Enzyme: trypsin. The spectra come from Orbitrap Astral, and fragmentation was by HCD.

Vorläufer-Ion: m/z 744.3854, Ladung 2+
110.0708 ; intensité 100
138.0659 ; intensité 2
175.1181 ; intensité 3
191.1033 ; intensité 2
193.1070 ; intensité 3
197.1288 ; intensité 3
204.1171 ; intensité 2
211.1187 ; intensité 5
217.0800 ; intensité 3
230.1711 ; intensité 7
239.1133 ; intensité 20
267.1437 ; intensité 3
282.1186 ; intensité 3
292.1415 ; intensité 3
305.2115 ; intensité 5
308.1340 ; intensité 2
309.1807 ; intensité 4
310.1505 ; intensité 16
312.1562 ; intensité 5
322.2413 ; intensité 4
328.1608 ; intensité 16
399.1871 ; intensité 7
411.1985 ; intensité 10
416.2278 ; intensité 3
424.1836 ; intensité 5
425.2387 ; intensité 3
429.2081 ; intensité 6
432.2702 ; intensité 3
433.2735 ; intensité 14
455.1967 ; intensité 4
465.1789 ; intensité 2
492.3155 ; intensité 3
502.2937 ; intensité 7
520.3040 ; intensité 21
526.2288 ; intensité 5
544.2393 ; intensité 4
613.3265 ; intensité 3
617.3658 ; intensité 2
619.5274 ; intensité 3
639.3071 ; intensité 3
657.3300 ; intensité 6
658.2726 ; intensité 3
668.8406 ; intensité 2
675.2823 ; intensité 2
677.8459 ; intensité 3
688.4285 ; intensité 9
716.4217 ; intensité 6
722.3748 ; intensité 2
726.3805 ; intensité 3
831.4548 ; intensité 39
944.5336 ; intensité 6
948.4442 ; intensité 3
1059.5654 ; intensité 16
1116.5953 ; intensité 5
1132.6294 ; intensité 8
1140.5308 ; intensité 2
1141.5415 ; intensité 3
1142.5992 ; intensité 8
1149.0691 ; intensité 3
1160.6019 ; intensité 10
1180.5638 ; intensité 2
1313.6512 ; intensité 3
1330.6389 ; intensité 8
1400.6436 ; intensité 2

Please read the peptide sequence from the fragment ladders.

Precursor (2+) at m/z 744.3854: neutral mass 1486.756 Da.

y series, C-terminal end first, starting from the mass of water plus a proton (19.018):
y2 191.1033: +172.0855 = a mass that would fit A + T
y3 328.1608: +137.0575 = H
y4 429.2081: +101.0473 = T
y5 544.2393: +115.0312 = D
y6 657.3300: +113.0907 = L/I
Subtracting the last y ion from MH+: 830.43 = unidentified residues

b series (read from the N-terminus; start 1.007, a proton):
b1 433.2735: +432.2662 = Q with the terminal +304.21
b2 520.3040: +87.0305 = S
b3 617.3658: +97.0618 = P
b4 716.4217: +99.0559 = V
b5 831.4548: +115.0331 = D
b6 944.5336: +113.0788 = L/I
b7 1059.5654: +115.0318 = D
b8 1160.6019: +101.0365 = T
How far from the last b ion to MH+ minus water? 309.15 = unidentified residues

From these steps alone: [+304.2071]-QSPVDLDTH[172.0855 Da]. Each L may be isoleucine.

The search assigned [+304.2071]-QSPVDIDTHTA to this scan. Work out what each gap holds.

172.0855 Da is TA, whose residues add up to 172.085.
Total: 1486.759 Da calculated, 1486.756 Da from the precursor.

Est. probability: 0.99
Ion assignments: {"110.07": "immonium H", "831.45": "b5", "520.30": "b2", "239.11": "internal TH", "310.15": "y3-H2O", "328.16": "y3", "1059.57": "b7", "433.27": "b1", "411.20": "y4-H2O", "1160.60": "b8", "688.43": "a4", "1142.60": "b8-H2O", "502.29": "b2-H2O", "399.19": "internal SPVD", "944.53": "b6", "716.42": "b4", "429.21": "y4", "657.33": "y6", "312.16": "internal PVD", "526.23": "y5-H2O", "211.12": "internal TH-CO", "544.24": "y5", "639.31": "y6-H2O", "425.24": "internal PVDI", "217.08": "internal DT", "492.32": "a2", "197.13": "internal PV", "617.37": "b3", "191.10": "y2"}